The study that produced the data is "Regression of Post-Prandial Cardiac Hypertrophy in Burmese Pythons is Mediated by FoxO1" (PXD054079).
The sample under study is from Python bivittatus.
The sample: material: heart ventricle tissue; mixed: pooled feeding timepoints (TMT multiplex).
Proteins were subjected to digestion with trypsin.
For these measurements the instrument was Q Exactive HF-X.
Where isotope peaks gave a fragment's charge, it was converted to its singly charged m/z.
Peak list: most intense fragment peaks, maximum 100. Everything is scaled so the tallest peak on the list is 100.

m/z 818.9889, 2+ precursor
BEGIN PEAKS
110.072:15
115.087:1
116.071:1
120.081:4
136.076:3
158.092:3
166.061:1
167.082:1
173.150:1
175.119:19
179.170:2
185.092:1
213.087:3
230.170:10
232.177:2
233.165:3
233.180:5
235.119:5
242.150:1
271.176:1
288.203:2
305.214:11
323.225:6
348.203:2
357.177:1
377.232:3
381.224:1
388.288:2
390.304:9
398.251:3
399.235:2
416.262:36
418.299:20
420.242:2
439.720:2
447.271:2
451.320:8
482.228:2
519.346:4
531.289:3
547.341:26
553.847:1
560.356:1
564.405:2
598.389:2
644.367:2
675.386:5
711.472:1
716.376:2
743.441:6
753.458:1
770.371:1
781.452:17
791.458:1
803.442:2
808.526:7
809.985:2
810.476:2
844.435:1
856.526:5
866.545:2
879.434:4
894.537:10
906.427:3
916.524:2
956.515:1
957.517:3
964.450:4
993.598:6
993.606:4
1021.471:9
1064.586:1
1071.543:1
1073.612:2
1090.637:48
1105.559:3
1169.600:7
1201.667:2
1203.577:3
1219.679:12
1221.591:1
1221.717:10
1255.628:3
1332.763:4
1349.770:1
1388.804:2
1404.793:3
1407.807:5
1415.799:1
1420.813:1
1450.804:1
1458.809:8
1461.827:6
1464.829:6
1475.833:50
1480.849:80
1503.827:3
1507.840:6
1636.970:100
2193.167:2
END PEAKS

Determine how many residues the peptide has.
Peptide length = 11 residues.

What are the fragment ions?
y1 +R 175.12; y2 +L 288.20; y3 +Q 416.26; y4 +D 531.29; y5 +L 644.37; y6 +V 743.44; y7 +L 856.53; y9 +PH 1090.64; y10 +E 1219.68; b1 +(tmtpro)-L 418.30; b2 +E 547.34; b4 +PH 781.45; b5 +L 894.54; b6 +V 993.61; b7++ +L 553.85; b8 +D 1221.72; b9 +Q 1349.77; b9++ 675.39; y1-NH3 158.09; y2-NH3 271.18; y3-H2O 398.25; y3-NH3 399.24; y9-NH3 1073.61; y10-H2O 1201.67; a1 390.30; a2 519.35; a4 753.46; a5 866.55; precursor-H2O++ 809.99; precursor-NH3++ 810.48; precursor 1636.97; internal-PHL 348.20; internal-LDQ 357.18; internal-PHLV 447.27; internal-PHLVL 560.36; immonium H 110.07; tag ion 305.21

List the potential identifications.
1. (tmtpro)-LEPHLVLDQLR (confidence 99%)